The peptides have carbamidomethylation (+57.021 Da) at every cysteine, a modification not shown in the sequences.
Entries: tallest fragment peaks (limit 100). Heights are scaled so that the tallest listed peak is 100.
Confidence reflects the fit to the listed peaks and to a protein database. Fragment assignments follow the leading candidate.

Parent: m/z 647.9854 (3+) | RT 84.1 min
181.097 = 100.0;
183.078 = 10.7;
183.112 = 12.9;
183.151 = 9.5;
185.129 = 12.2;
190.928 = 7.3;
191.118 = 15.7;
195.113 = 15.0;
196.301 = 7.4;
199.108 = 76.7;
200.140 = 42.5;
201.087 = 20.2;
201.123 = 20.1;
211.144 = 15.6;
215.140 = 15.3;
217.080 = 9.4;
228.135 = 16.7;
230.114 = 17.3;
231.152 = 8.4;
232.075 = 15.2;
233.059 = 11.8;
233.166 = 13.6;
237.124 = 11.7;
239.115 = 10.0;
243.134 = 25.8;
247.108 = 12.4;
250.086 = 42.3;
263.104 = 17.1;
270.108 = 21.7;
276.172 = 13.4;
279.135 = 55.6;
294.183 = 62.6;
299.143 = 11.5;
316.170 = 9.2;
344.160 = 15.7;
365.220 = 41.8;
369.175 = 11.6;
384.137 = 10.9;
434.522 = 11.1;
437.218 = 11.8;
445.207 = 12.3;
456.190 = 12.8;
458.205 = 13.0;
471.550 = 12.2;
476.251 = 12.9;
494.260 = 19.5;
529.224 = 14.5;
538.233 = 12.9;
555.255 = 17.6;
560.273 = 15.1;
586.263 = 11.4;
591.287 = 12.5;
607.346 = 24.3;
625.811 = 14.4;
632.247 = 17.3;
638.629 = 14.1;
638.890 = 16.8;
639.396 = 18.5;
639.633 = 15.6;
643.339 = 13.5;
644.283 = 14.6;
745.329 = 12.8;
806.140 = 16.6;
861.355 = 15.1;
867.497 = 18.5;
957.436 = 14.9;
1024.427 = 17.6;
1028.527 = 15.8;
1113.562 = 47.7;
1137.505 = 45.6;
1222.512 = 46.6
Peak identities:
294.183: y_2
365.220: y_3
183.112: y_3(2+)
494.260: y_4
607.346: y_5
867.497: y_7
1113.562: y_9
625.811: y_10(2+)
199.108: b_2
591.287: b_5
538.233: b_9(2+)
1222.512: b_10
276.172: y_2-H2O
476.251: y_4-H2O
181.097: b_2-H2O
344.160: b_3-H2O
445.207: b_4-H2O
529.224: b_9-H2O(2+)
384.137: int. HMD
Likeliest peptide: (+26.02)-ATYTQTHMDFIIEAFK
Certainty: 90%
Modifications: an acetaldehyde adduct on the N-terminus; Precursor mass error: +0.1 ppm; Matched intensity: 40%; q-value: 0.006

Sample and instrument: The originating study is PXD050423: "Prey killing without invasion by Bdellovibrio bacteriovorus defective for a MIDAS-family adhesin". Cleavage enzyme: trypsin. Note that the data were acquired on Q Exactive with HCD fragmentation.